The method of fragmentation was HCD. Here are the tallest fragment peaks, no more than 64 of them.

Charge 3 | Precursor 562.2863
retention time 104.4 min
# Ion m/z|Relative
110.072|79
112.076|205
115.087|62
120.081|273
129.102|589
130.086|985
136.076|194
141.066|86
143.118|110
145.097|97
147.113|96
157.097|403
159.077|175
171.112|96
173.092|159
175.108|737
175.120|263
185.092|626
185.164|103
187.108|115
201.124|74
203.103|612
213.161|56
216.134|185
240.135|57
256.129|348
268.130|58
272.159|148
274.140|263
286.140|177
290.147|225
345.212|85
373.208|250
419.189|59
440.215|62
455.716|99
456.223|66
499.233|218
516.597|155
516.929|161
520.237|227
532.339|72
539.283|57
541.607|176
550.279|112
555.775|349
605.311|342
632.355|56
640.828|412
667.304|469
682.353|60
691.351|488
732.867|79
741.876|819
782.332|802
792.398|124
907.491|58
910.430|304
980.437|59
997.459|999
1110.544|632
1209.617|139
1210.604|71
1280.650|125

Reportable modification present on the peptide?
No, none.

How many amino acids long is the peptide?
15 residues in total.

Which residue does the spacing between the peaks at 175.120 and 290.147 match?
Spacing 115.027 -> aspartate (D), residue mass 115.027.

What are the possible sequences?
TTTTAVISKDFTEDR, 99%

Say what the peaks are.
y1 +R (175.120), y2 +D (290.147), y3 +E (419.189), y4 +T (520.237), y5 +F (667.304), y6 +D (782.332), y7 +K (910.430), y7++ (455.716), y8 +S (997.459), y8++ (499.233), y9 +I (1110.544), y9++ (555.775), y10 +V (1209.617), y10++ (605.311), y11 +A (1280.650), y11++ (640.828), y12++ +T (691.351), y13++ +T (741.876), y14++ +T (792.398), b2 +TT (203.103), y8-NH3 (980.437), y12-H2O++ (682.353), y13-H2O++ (732.867), b2-H2O (185.092), b3-H2O (286.140), a2 (175.108), internal-AV-CO (143.118), internal-TA-CO (145.097), internal-AV (171.112), internal-TA (173.092), internal-VI-CO (185.164), internal-IS (201.124), internal-VI (213.161), internal-SK (216.134), internal-TTA-H2O (256.129), internal-TAV (272.159), internal-TTA (274.140), internal-TTAV (373.208), immonium F (120.081)

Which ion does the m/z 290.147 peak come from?
m/z 290.147 is labelled y2, which refers to the last 2 residues (DR), charge 1+.

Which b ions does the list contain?
b2.

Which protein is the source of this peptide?
Diphosphomevalonate decarboxylase (MVD, P53602), residues 50 to 64.

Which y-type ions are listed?
y1, y2, y3, y4, y5, y6, y7, y8, y9, y10, y11, y12, y13 and y14.